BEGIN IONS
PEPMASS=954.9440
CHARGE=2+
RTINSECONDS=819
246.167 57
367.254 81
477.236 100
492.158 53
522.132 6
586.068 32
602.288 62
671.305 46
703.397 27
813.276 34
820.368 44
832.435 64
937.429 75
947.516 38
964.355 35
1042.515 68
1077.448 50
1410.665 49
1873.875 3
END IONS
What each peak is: 1042.515 [y9-H2O], 832.435 [y7], 602.288 [b5], 1077.448 [b9], 671.305 [b6-H2O], 964.355 [b8], 703.397 [y6]
Interpretation: (cam)-DTINTSC(cam)DIELLAAC(cam)R
Confidence: 0.30
Other contenders: none

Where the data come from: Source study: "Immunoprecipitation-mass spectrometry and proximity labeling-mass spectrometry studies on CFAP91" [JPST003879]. The sample originates from Mus musculus. Experimental condition: method: nanoLC-MS/MS, timsTOF Pro. Digestion was done with trypsin.